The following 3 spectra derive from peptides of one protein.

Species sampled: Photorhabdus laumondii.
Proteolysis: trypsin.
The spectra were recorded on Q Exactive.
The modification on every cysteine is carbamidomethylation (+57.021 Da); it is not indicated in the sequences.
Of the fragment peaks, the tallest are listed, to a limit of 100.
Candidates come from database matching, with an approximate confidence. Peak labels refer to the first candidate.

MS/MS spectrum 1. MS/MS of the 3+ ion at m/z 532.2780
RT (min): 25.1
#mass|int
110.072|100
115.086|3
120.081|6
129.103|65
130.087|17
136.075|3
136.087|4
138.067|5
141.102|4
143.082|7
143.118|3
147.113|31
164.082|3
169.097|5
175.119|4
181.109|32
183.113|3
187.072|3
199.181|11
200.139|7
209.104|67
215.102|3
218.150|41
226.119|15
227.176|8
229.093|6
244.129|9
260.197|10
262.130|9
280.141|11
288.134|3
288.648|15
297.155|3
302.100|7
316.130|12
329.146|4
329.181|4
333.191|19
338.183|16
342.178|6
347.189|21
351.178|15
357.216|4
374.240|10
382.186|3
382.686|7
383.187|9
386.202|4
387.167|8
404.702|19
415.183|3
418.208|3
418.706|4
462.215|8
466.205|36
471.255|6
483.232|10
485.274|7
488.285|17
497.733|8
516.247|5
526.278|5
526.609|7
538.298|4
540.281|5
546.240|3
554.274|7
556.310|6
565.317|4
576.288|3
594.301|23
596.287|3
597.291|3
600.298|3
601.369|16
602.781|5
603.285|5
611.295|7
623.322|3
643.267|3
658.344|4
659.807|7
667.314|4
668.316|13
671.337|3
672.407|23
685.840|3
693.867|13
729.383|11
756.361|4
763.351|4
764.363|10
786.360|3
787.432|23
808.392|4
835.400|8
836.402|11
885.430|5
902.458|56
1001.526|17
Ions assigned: 110.072 [Imm-H]; 115.086 [int. AA-CO]; 129.103 [y1-H2O]; 130.087 [y1-NH3]; 143.082 [int. AA]; 147.113 [y1]; 181.109 [a2]; 187.072 [int. AD]; 209.104 [b2]; 215.102 [int. VD]; 229.093 [int. NN]; 244.129 [int. DK]; 260.197 [y2]; 262.130 [b3-H2O]; 280.141 [b3]; 288.648 [b6-H2O++]; 302.100 [int. DDA]; 329.146 [int. AAAD]; 338.183 [b7-H2O++]; 342.178 [int. LNN]; 347.189 [b7++]; 351.178 [b4]; 357.216 [y3-NH3]; 374.240 [y3]; 386.202 [int. AADK]; 404.702 [b8++]; 415.183 [int. DDAL]; 462.215 [b9++]; 466.205 [b5]; 471.255 [y4-NH3]; 488.285 [y4]; 497.733 [b10++]; 526.278 [p-H2O+++]; 526.609 [p-H2O+++ isotope]; 554.274 [b11++]; 556.310 [y10-H2O++]; 565.317 [y10++]; 576.288 [b6-H2O]; 594.301 [b6]; 601.369 [y5]; 602.781 [b12-NH3++]; 603.285 [b12-NH3++ isotope]; 611.295 [b12++]; 658.344 [y12++]; 659.807 [b13-NH3++]; 668.316 [b13++]; 672.407 [y6]; 693.867 [y13++]; 729.383 [y14++]; 787.432 [y7]; 808.392 [b8]; 885.430 [y8-NH3]; 902.458 [y8]; 1001.526 [y9]
ID: HAAADKVDDALNNLK (near certain, 99%)

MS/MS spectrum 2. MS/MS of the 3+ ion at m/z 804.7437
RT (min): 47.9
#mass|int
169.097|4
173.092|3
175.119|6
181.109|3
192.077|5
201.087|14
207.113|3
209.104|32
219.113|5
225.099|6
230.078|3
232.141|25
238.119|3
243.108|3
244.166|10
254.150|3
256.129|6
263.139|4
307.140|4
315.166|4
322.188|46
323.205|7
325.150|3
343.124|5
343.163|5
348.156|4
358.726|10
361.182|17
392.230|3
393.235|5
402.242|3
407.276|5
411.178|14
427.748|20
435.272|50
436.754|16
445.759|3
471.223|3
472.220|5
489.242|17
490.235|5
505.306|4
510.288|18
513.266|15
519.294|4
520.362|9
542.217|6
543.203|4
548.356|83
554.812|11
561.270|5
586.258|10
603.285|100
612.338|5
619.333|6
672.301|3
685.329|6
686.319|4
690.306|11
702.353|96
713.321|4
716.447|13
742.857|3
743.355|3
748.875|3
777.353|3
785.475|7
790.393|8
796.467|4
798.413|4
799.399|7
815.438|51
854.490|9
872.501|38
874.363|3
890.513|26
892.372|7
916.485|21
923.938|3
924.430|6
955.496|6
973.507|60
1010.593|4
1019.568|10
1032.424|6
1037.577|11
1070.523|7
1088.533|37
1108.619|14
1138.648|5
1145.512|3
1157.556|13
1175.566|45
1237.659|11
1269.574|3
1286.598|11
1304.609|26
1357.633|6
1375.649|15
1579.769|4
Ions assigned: 169.097 [int. PA]; 173.092 [int. AE-CO]; 175.119 [y1]; 181.109 [a2]; 201.087 [int. AE]; 209.104 [b2]; 219.113 [int. FA]; 232.141 [y2]; 238.119 [int. PAS-H2O]; 243.108 [int. NQ]; 256.129 [int. PAS]; 322.188 [b3]; 323.205 [b6++]; 343.163 [int. PASS]; 348.156 [int. FAE]; 358.726 [b7++]; 361.182 [y3]; 393.235 [b8-H2O++]; 402.242 [b8++]; 407.276 [a4]; 435.272 [b4]; 436.754 [b9-H2O++]; 445.759 [b9++]; 471.223 [int. VNQE]; 472.220 [y4-NH3]; 489.242 [y4]; 490.235 [int. PASSF]; 510.288 [b10-H2O++]; 519.294 [b10++]; 520.362 [a5]; 548.356 [b5]; 554.812 [b11++]; 561.270 [int. PASSFA]; 586.258 [y5-NH3]; 603.285 [y5]; 619.333 [b12++]; 685.329 [y6-NH3]; 702.353 [y6]; 716.447 [b7]; 748.875 [b15++]; 790.393 [b16-H2O++]; 798.413 [y7-NH3]; 799.399 [b16++]; 815.438 [y7]; 872.501 [b9-H2O]; 890.513 [b9]; 916.485 [y8]; 923.938 [y18-H2O++]; 924.430 [y18-NH3++]; 955.496 [y9-H2O]; 973.507 [y9]; 1019.568 [b10-H2O]; 1037.577 [b10]; 1070.523 [y10-H2O]; 1088.533 [y10]; 1108.619 [b11]; 1157.556 [y11-H2O]; 1175.566 [y11]; 1237.659 [b12]; 1286.598 [y12-H2O]; 1304.609 [y12]; 1357.633 [y13-H2O]; 1375.649 [y13]; 1579.769 [b16-H2O]
ID: AHLILPASSFAESDGTLVNQEGR (near certain, 99%)

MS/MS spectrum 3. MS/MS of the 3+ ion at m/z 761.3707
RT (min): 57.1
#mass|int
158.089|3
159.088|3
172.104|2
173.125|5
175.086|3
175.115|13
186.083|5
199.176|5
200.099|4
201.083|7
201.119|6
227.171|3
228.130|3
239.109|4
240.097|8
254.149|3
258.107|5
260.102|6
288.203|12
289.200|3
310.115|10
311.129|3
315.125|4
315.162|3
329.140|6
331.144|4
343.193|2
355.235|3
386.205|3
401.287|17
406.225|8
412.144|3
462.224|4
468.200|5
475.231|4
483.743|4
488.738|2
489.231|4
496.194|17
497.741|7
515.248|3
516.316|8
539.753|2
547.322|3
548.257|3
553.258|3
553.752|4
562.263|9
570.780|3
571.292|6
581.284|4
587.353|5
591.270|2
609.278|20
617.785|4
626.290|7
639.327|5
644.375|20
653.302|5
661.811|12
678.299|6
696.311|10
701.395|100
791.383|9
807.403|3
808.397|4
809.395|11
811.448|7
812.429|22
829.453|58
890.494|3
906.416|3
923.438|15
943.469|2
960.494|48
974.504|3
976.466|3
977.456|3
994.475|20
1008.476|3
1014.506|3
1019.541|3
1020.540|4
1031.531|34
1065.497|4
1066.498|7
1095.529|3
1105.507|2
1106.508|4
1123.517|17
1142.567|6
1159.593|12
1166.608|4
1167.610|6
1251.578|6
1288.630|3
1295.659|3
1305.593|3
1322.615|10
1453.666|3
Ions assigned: 158.089 [int. NA-CO]; 172.104 [int. QA-CO]; 173.125 [int. IS-CO]; 186.083 [int. NA]; 200.099 [int. QA]; 201.119 [int. IS]; 228.130 [int. LN]; 240.097 [int. EQ-H2O]; 258.107 [int. EQ]; 260.102 [int. MQ]; 288.203 [y2]; 310.115 [b3]; 315.125 [int. NAE]; 315.162 [int. SLN]; 329.140 [int. AEQ]; 331.144 [int. QAM]; 386.205 [int. SLNA]; 401.287 [y3]; 406.225 [y8-H2O++]; 462.224 [b8++]; 468.200 [a4]; 488.738 [b9-H2O++]; 489.231 [b9-NH3++]; 496.194 [b4]; 497.741 [b9++]; 516.316 [y4]; 553.258 [b10-H2O++]; 553.752 [b10-NH3++]; 562.263 [b10++]; 571.292 [y11-H2O++]; 581.284 [a5]; 587.353 [y5]; 591.270 [b5-H2O]; 609.278 [b5]; 617.785 [b11-NH3++]; 626.290 [b11++]; 644.375 [y6]; 653.302 [b12-NH3++]; 661.811 [b12++]; 678.299 [b6-H2O]; 696.311 [b6]; 701.395 [y7]; 809.395 [b7]; 811.448 [y8-H2O]; 812.429 [y8-NH3]; 829.453 [y8]; 906.416 [b8-NH3]; 923.438 [b8]; 943.469 [y9-NH3]; 960.494 [y9]; 976.466 [b9-H2O]; 977.456 [b9-NH3]; 994.475 [b9]; 1014.506 [y10-NH3]; 1031.531 [y10]; 1095.529 [a10]; 1105.507 [b10-H2O]; 1123.517 [b10]; 1142.567 [y11-NH3]; 1159.593 [y11]; 1251.578 [b11]; 1288.630 [y12]; 1305.593 [b12-NH3]; 1322.615 [b12]; 1453.666 [b13]
ID: GDHWISLNAEQAMQGGADILR (near certain, 99%)

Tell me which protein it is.
NADH-quinone oxidoreductase (nuoG, A0A6L9JWE0).

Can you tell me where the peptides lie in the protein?
GDHWISLNAEQAMQGGADILR (287-307), HAAADKVDDALNNLK (574-588), AHLILPASSFAESDGTLVNQEGR (604-626).

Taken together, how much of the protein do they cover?
Residue count: 59 covered of 908 total (6%).